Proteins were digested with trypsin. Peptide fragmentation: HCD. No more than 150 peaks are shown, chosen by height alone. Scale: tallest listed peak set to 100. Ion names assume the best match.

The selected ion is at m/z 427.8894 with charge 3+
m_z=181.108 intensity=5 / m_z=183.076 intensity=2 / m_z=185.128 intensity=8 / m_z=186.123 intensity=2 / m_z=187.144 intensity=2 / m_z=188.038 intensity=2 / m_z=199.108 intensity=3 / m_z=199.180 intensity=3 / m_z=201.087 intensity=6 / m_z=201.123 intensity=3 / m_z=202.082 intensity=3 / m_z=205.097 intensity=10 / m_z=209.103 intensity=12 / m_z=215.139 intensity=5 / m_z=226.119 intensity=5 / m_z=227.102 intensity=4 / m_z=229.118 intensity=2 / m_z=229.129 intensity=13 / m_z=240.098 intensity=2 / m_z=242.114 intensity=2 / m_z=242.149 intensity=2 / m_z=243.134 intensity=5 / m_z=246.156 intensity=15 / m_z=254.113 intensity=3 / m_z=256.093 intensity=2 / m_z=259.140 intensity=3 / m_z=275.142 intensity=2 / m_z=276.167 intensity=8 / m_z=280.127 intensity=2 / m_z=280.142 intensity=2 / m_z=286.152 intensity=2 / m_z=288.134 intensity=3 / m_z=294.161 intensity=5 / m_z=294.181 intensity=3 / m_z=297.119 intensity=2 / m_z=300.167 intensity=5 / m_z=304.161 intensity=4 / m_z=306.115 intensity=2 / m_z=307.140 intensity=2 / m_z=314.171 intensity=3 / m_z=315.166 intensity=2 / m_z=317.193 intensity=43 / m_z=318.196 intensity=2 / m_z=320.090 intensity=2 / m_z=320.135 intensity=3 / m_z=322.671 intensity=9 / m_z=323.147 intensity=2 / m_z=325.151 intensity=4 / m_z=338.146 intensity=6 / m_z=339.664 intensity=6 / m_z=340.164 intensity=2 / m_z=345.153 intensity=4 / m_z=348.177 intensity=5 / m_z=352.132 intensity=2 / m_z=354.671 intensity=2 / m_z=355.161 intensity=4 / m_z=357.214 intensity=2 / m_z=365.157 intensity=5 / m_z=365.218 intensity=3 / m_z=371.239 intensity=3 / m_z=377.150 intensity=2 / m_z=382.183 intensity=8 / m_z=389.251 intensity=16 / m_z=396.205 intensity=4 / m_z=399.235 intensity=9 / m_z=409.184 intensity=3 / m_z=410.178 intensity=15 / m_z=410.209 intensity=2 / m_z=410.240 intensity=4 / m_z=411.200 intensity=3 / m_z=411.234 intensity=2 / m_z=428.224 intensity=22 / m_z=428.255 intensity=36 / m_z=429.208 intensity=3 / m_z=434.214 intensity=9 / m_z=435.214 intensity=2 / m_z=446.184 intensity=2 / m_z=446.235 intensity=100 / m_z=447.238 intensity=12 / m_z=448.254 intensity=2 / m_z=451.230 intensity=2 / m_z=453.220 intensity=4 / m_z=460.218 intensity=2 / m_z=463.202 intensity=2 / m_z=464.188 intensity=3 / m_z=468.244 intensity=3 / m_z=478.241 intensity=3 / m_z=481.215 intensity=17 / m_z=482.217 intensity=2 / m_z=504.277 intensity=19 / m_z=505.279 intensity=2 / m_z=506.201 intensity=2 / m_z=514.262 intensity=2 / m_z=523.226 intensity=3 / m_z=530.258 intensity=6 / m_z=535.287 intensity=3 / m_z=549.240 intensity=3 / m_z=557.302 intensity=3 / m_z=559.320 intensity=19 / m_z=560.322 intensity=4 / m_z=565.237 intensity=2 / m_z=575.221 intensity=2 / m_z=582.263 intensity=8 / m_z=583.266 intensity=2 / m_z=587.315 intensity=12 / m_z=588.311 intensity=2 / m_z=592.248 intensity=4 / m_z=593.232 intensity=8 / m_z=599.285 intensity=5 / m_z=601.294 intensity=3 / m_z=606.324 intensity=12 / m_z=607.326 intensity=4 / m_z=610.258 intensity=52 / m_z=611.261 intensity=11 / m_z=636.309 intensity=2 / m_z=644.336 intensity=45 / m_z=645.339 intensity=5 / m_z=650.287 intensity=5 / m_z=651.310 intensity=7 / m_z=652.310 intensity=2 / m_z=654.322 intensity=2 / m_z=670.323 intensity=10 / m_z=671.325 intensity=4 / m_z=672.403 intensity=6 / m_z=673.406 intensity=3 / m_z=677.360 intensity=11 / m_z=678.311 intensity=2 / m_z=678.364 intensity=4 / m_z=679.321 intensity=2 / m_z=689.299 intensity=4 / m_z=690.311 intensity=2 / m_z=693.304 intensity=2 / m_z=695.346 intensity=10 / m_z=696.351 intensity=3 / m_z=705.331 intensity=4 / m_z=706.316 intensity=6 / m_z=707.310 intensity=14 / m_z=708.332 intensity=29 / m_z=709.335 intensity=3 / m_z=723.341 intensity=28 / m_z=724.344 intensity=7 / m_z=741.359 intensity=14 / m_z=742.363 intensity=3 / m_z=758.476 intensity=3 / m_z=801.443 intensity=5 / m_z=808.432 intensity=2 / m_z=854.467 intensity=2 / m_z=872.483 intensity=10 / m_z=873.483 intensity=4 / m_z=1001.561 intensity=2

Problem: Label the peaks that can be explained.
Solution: 181.11 (int AH-CO); 183.08 (int AE-H2O); 201.09 (int AE); 202.08 (b_2+); 209.10 (int AH); 215.14 (int EL-CO); 229.13 (y_2-NH3+); 243.13 (int EL); 246.16 (y_2+); 256.09 (b_3-NH3+); 280.14 (int AHA); 297.12 (b_6-NH3++); 300.17 (y_3-NH3+); 314.17 (int AEL); 317.19 (y_3+); 318.20 (y_3+ iso1); 320.14 (int HAE-H2O); 323.15 (int NAH); 338.15 (int HAE); 382.18 (a_4+); 409.18 (int AHAE); 410.18 (b_4+); 428.22 (y_4-H2O+); 446.24 (y_4+); 447.24 (y_4+ iso1); 451.23 (int HAEL); 453.22 (a_5+); 463.20 (b_5-H2O+); 464.19 (b_5-NH3+); 481.22 (b_5+); 482.22 (b_5+ iso1); 559.32 (y_5+); 560.32 (y_5+ iso1); 582.26 (a_6+); 583.27 (a_6+ iso1); 592.25 (b_6-H2O+); 593.23 (b_6-NH3+); 610.26 (b_6+); 611.26 (b_6+ iso1); 672.40 (y_6+); 673.41 (y_6+ iso1); 695.35 (a_7+); 696.35 (a_7+ iso1); 705.33 (b_7-H2O+); 706.32 (b_7-NH3+); 723.34 (b_7+); 724.34 (b_7+ iso1); 801.44 (y_7+); 854.47 (y_8-H2O+); 872.48 (y_8+); 873.48 (y_8+ iso1)

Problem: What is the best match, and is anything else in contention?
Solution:
1. SNAHAELIEAAR | 99%

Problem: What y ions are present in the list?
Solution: y2, y3, y4, y5, y6, y7 and y8.

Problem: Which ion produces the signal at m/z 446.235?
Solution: Assignment for m/z 446.235: y_4+, i.e. the last 4 residues (EAAR), charge 1+.